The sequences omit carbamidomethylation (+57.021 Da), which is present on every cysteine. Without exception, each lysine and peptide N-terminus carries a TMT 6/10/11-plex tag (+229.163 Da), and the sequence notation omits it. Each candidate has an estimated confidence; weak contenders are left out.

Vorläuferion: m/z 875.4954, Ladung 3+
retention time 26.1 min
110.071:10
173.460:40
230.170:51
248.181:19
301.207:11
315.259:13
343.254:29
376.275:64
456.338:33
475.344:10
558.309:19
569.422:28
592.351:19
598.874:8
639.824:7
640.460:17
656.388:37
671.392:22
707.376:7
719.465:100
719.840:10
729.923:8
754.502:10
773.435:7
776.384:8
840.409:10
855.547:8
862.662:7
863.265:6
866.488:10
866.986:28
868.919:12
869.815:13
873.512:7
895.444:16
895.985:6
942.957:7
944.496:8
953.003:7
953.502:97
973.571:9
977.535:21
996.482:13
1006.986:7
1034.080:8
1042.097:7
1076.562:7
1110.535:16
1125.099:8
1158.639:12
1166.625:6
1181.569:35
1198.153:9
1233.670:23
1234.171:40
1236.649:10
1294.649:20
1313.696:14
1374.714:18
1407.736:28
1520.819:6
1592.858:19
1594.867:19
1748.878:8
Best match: AQELPAKDFSGTSDPFVK 0.90
Calculated monoisotopic mass: 2623.4466 Da | Error: +6.8 ppm | Share of listed intensity explained: 43% | Backbone bonds with an ion: 11 of 17 | Residues the ladder does not order: Q2-E3, P5-K7, G11-S13, P15-F16
What each peak is: 719.465 (y4), 953.502 (b14(2+)), 376.275 (y1), 230.170 (cleaved tag), 656.388 (b8(2+)), 671.392 (b4), 977.535 (y14(2+)), 558.309 (b3), 1313.696 (y10), 869.815 (precursor-NH3(3+)), 301.207 (b1), 475.344 (y2), 1034.080 (y15(2+)), 729.923 (b9(2+)), 944.496 (b14-H2O(2+)), 598.874 (b7(2+)), 1125.099 (b17(2+)), 773.435 (b10(2+)), 1166.625 (y9), 895.985 (b13(2+))
Probable second peptide in the scan: ILIANTGMDTDK [z=2] - 456.338 (b2), 569.422 (b3), 592.351 (y3), 640.460 (b4), 707.376 (y4), 754.502 (b5), 855.547 (b6), 895.444 (y6), 996.482 (y7), 1110.535 (y8), 1158.639 (b9), 1181.569 (y9), 1294.649 (y10), 1374.714 (b11), 1407.736 (y11)

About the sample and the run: Species of origin: Homo sapiens. Conditions of this sample: material: sperm from semen; clinical group: normal. The protease used was trypsin. The measurements used Orbitrap Fusion as the mass spectrometer and HCD for fragmentation.